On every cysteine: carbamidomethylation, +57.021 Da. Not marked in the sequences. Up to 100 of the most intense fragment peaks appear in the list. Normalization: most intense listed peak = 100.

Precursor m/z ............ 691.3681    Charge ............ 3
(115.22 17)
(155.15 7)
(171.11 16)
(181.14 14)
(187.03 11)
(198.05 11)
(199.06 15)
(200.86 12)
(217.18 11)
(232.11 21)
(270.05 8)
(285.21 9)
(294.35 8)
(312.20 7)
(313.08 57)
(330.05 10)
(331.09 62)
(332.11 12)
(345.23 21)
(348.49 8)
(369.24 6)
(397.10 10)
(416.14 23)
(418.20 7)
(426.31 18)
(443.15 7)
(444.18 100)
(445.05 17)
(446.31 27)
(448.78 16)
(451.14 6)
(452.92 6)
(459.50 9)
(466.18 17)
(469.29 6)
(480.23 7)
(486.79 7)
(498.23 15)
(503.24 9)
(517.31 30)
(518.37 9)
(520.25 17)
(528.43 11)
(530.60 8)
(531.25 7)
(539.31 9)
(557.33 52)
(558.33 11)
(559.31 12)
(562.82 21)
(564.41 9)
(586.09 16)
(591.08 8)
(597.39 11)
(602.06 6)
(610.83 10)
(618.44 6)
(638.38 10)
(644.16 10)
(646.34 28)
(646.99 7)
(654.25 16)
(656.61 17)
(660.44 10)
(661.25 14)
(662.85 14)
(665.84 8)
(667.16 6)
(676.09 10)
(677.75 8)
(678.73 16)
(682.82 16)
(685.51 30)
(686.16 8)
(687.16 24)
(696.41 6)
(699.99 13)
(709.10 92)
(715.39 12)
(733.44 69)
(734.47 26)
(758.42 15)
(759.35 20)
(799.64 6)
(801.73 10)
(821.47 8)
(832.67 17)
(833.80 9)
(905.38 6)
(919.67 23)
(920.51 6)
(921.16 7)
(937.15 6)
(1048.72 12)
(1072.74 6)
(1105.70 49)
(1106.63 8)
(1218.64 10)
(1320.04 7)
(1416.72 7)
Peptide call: [+43.0058]-ATDILVPTLGESVSEATIGR [highly likely, 85%]; else anything else [less likely, 15%]
Theoretical neutral mass: 2071.0797 Da | Mass error: +1.3 ppm | Matched intensity: 56% | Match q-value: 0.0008 | Observed mass: 2071.082 Da
Marked peaks: 115.22 = b_1 | 198.05 = b_2-H2O | 232.11 = y_2 | 313.08 = b_3-H2O | 331.09 = b_3 | 345.23 = y_3 | 426.31 = b_4-H2O | 444.18 = b_4 | 445.05 = b_4 iso1 | 446.31 = y_4 | 517.31 = y_5 | 518.37 = y_5 iso1 | 539.31 = b_5-H2O | 557.33 = b_5 | 558.33 = b_5 iso1 | 638.38 = b_6-H2O | 646.34 = y_6 | 660.44 = y_13++ | 685.51 = parent-H2O+++ | 709.10 = y_14++ | 715.39 = y_7-H2O | 733.44 = y_7 | 734.47 = y_7 iso1 | 758.42 = y_15++ | 832.67 = y_8 | 833.80 = y_8 iso1 | 919.67 = y_9 | 920.51 = y_9 iso1 | 921.16 = b_18++ | 1048.72 = y_10 | 1105.70 = y_11 | 1106.63 = y_11 iso1 | 1218.64 = y_12 | 1416.72 = y_14

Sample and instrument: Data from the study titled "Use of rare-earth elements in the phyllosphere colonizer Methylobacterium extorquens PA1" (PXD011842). Taxon: Methylorubrum extorquens PA1. Digested with trypsin. The instrument in this experiment was Orbitrap Fusion; ions were fragmented by HCD. MS2 resolution: low (0.5 m/z tolerance).